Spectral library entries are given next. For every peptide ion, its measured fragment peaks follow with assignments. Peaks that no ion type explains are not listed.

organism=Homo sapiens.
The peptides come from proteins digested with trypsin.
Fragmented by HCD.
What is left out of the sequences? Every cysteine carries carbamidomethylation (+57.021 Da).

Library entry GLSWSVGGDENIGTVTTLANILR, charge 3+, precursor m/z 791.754
143.119	48	a2
158.093	26	y1-NH3
159.092	231	immonium W
171.114	70	b2
175.119	187	y1
200.140	35	internal NI-CO
228.134	54	internal NI
240.136	39	b3-H2O
246.125	47	internal SW-CO
258.145	73	b3
274.121	122	internal SW
288.204	71	y2
401.292	46	y3
426.211	136	b4-H2O
515.330	236	y4
586.368	671	y5
612.322	65	b6-H2O
630.319	65	b6
699.454	505	y6
800.501	446	y7
901.548	999	y8
956.509	53	y19-H2O^2+
1000.613	210	y9
1101.668	87	y10
1102.472	79	b11
1140.675	231	y11-H2O
1158.676	441	y11
1253.772	53	y12-H2O
Confidence: secure

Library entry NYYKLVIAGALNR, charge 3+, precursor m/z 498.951
129.066	49	internal AG
136.075	89	immonium Y
157.133	28	internal IA-CO
175.119	34	y1
185.128	41	internal IA
185.164	47	internal LV-CO
200.102	22	internal AGA
213.159	44	internal LV
237.144	28	y4^2+
250.118	279	a2
265.655	33	y5^2+
272.134	21	y2-NH3
278.113	103	b2
289.161	85	y2
292.164	45	internal YK
301.174	114	y6^2+
357.715	43	y7^2+
391.214	26	b6^2+
402.245	220	y3
405.249	27	internal YKL
441.175	64	b3
447.756	40	b7^2+
454.338	27	internal KLVI
473.282	162	y4
504.319	42	internal YKLV
513.276	22	y5-NH3
527.840	20	y10^2+
530.303	999	y5
552.244	40	b4-NH3
569.271	26	b4
601.340	843	y6
609.370	187	y11^2+
664.346	22	b5-H2O
665.323	50	b5-NH3
682.352	142	b5
690.899	30	y12^2+
714.423	199	y7
764.393	65	b6-NH3
781.421	399	b6
813.492	72	y8
894.506	136	b7
926.574	78	y9
1022.564	21	b9
Confidence: secure

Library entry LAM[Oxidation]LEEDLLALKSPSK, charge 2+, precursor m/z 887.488
129.103	214	y1-H2O
331.200	369	y3
332.163	852	b3
418.232	999	y4
659.408	420	y6
730.454	313	y7
795.427	758	y14^2+
843.532	302	y8
956.621	276	y9
1329.726	323	y12
1330.739	390	y12 iso1
Confidence: secure